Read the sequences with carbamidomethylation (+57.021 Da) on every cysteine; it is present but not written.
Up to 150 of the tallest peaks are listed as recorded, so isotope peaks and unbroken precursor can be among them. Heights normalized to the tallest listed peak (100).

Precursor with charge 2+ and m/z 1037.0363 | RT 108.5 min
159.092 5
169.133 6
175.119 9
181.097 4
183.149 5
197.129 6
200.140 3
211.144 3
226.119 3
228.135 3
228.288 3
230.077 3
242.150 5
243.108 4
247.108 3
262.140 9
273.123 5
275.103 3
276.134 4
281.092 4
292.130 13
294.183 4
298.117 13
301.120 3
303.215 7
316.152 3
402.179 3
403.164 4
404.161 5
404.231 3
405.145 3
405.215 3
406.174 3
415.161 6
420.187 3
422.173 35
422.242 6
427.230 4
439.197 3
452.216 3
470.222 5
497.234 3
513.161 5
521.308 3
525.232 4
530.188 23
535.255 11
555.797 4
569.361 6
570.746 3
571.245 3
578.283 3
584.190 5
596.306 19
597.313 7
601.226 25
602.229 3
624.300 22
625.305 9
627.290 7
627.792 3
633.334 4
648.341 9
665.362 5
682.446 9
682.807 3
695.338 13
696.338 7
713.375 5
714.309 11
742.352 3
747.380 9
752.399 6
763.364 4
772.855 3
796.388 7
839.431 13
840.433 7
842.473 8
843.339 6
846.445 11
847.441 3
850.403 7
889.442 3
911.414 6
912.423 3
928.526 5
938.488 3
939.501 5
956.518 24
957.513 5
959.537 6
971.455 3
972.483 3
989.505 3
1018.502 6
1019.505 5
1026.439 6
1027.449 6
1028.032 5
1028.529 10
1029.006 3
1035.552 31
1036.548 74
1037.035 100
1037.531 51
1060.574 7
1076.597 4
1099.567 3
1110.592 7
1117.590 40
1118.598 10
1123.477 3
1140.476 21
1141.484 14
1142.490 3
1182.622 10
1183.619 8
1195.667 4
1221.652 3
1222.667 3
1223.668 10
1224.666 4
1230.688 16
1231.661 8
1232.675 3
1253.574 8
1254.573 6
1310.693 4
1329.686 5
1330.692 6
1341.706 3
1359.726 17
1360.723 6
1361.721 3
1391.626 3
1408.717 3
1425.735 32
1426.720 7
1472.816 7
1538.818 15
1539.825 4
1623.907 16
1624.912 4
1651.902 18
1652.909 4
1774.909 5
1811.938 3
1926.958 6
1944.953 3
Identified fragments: [(159.092, "immonium W"), (262.140, "y2"), (316.152, "int LSD"), (404.161, "y3-H2O"), (405.145, "y3-NH3"), (422.173, "y3"), (535.255, "y4"), (555.797, "b9++"), (569.361, "b4"), (648.341, "y5"), (682.446, "b5"), (713.375, "b12++"), (763.364, "y6"), (842.473, "b6"), (850.403, "y7"), (928.526, "a7"), (939.501, "b7-NH3"), (956.518, "b7"), (957.513, "b7 13C"), (1028.032, "parent-H2O++"), (1028.529, "parent-NH3++"), (1037.035, "parent++"), (1037.531, "parent++ 13C"), (1110.592, "b9"), (1223.668, "b10"), (1224.666, "b10 13C"), (1310.693, "b11"), (1391.626, "y12"), (1408.717, "b12-NH3"), (1425.735, "b12"), (1538.818, "b13"), (1539.825, "b13 13C"), (1623.907, "a14"), (1624.912, "a14 13C"), (1651.902, "b14"), (1652.909, "b14 13C"), (1811.938, "b15"), (1926.958, "b16")]
Candidate sequences:
* RWLLLCNPGLSDLICDK [near certain]
Mods: only the fixed ones | Calculated mass: 2072.0547 Da | Mass error: +1.6 ppm | Cleavages seen: 12 of 16 | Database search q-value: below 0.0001 | Observed mass: 2072.058 Da | Order not shown by the fragments: R1-L4, P8-G9

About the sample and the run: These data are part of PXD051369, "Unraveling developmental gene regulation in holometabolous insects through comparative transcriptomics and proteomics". Organism(s): Bombyx mori. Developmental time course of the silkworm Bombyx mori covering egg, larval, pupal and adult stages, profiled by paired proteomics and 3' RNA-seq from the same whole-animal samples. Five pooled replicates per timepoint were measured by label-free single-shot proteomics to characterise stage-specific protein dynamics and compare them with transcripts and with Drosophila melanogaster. Sample details: material: whole animal; time: pupa, day 3 post-pupation; stage: pupa. Digestion: trypsin. Instrument: Orbitrap Exploris 480, HCD.